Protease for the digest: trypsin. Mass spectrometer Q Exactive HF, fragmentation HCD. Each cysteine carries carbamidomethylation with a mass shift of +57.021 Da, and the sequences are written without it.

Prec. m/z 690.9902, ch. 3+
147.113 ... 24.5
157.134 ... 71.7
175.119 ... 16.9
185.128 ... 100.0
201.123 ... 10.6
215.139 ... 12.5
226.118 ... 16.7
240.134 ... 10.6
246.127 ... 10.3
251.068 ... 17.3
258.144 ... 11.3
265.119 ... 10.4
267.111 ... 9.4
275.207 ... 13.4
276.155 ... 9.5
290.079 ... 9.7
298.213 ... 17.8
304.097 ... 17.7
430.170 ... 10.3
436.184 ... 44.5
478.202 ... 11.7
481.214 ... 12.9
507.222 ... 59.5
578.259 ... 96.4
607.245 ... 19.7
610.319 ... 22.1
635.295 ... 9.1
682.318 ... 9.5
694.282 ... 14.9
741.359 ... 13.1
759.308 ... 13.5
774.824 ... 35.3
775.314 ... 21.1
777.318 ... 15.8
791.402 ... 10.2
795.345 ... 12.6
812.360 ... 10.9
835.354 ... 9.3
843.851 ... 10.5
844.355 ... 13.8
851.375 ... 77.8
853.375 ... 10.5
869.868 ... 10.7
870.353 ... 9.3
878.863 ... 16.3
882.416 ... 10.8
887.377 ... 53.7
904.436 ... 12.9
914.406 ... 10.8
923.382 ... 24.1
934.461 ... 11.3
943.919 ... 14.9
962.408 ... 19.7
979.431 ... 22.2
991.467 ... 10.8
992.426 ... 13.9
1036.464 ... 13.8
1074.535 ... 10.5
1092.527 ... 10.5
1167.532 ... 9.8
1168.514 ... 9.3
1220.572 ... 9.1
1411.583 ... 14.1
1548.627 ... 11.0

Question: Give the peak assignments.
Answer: 147.113 (y1), 157.134 (a2), 185.128 (b2), 226.118 (int. PQ), 258.144 (y2-H2O), 276.155 (y2), 290.079 (int. CE), 298.213 (b3), 436.184 (y3), 478.202 (int. PQHD), 481.214 (y8-H2O++), 507.222 (y4), 578.259 (y5), 607.245 (int. PQHDE), 694.282 (int. PQHDES), 774.824 (y13++), 851.375 (y7), 878.863 (y15-NH3++), 887.377 (y15++), 943.919 (y16++), 962.408 (y8-NH3), 979.431 (y8), 1092.527 (b10), 1220.572 (b11), 1411.583 (y12), 1548.627 (y13)

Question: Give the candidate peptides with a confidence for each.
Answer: ALLPQHDESTQCLAACEK [0.99]